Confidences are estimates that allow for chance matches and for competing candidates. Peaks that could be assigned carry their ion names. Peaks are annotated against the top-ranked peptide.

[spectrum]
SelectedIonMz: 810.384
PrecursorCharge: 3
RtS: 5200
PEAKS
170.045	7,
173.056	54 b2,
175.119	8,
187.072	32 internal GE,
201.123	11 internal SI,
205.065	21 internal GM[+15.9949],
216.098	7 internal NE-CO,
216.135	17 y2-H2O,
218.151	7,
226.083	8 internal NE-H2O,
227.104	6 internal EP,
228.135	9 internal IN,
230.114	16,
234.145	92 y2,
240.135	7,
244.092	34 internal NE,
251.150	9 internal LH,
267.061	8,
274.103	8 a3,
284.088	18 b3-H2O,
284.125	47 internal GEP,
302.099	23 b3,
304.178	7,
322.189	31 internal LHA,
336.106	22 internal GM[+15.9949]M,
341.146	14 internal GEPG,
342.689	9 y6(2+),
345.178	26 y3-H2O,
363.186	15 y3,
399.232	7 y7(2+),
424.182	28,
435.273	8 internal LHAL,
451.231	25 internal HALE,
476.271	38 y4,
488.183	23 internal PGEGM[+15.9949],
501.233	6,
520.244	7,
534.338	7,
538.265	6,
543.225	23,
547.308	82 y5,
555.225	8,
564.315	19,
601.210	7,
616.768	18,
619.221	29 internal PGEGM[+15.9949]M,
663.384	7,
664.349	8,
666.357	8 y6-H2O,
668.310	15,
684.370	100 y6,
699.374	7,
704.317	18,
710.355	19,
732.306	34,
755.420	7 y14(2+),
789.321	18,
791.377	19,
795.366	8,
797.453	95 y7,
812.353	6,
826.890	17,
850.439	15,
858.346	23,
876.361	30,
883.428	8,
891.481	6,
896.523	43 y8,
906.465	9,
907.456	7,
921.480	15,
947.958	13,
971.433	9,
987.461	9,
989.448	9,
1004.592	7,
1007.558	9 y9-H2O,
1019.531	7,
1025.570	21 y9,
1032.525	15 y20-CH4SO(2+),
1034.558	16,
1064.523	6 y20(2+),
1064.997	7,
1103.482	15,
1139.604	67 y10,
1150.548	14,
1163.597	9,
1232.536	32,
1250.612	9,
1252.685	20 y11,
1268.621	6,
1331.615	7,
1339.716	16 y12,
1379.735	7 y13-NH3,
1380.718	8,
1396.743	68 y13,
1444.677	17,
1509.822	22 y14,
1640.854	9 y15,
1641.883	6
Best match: DGEPGEGM[+15.9949]MLGSINEVLHALESK, 0.65 / DGEPGEGMM[+15.9949]LGSINEVLHALESK, 0.25 / DGEP[+15.9949]GEGMMLGSINEVLHALESK, 0.10
These differ only in where the modification sits.
Source protein: DNA-directed RNA polymerase subunit beta' (rpoC, A0A1I7ND08)
Residues: 519-541

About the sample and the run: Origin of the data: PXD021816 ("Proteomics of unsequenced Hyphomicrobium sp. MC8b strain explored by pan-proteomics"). Source species: Hyphomicrobium sp. MC8b. Conditions of this sample: strain: MC8b; material: cells; medium: mineral minimal medium; time: exponential phase; genome: PRJEB40967. Proteins were digested with trypsin. Recorded on Q Exactive HF.